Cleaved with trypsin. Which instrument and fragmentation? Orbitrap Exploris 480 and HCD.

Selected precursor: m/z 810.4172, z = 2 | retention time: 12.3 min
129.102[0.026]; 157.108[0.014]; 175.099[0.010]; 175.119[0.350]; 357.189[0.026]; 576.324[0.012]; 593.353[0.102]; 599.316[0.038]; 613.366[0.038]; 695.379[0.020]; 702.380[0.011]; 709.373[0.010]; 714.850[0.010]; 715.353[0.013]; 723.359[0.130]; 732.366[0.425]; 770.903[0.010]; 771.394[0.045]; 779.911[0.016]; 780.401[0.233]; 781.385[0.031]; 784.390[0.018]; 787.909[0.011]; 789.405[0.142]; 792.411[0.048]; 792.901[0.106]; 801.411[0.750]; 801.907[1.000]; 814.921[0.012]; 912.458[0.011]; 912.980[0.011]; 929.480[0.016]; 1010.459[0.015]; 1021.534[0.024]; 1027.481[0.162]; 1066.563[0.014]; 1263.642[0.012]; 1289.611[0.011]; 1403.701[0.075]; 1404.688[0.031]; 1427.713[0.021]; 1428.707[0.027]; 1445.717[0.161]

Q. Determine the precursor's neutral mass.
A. Applying (m/z − 1.00728) × 2 yields 1618.820 Da.

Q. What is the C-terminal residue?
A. That is arginine (R).

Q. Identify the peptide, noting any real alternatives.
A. RAELEANQDYVRR (confidence 99%)

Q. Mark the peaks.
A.
157.11: y1-H2O
175.12: y1
357.19: b3
576.32: y4-NH3
593.35: y4
599.32: b5
714.85: b12-NH3^2
715.35: b12-NH3^2 iso1
723.36: b12^2
732.37: y12^2
784.39: b7
801.41: precursor-H2O^2
801.91: precursor-NH3^2
912.46: b8
1010.46: b9-NH3
1027.48: b9
1263.64: y10
1289.61: b11
1427.71: b12-H2O
1428.71: b12-H2O iso1
1445.72: b12

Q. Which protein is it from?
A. Tryptophan--tRNA ligase (trpS, B2ULC6), residues 282 to 294.

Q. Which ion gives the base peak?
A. The peak at m/z 801.907 belongs to precursor-NH3^2, i.e. the whole peptide after loss of ammonia.

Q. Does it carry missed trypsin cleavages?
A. 2 in total, after R1 and R12.